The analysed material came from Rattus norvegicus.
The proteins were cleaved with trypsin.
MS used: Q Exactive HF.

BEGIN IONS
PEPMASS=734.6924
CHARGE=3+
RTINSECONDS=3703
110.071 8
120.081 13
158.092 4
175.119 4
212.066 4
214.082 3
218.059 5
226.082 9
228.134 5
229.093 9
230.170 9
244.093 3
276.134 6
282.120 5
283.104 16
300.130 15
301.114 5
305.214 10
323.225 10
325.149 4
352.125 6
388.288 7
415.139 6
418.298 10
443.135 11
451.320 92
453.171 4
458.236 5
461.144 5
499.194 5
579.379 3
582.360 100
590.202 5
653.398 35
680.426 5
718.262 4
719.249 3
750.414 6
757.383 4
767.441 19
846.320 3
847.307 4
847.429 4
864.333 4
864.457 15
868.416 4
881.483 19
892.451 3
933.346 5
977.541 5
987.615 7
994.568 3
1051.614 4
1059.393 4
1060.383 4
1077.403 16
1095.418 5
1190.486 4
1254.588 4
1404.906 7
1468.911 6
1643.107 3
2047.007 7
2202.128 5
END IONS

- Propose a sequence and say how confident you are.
  ENGC(cam)FQQSGSLLNNAMK(tmtpro)
Confidence: high
Could also be: none close

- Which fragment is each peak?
  120.081: imm F, 218.059: GC(cam) internal, 226.082: b2-H2O, 228.134: LN internal, 229.093: NN internal, 244.093: b2, 276.134: FQ internal, 283.104: b3-H2O, 300.130: NNA internal, 301.114: b3, 305.214: cleaved tag, 443.135: b4-H2O, 451.320: y1, 461.144: b4, 582.360: y2, 590.202: b5-H2O, 653.398: y3, 718.262: b6-H2O, 719.249: b6-NH3, 750.414: y4-NH3, 767.441: y4, 846.320: b7-H2O, 847.307: b7-NH3, 864.333: b7, 864.457: y5-NH3, 881.483: y5, 933.346: b8-H2O, 977.541: y6-NH3, 994.568: y6, 1077.403: b10-H2O, 1095.418: b10, 1190.486: b11-H2O

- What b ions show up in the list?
  b2, b3, b4, b7 and b10.

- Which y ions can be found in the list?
  y1, y2, y3, y4, y5 and y6.

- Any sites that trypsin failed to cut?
  None.

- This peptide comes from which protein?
  Alpha-1-macroglobulin (A1m, Q63041), residues 1091 to 1107; number of other genes with the same peptide: 1.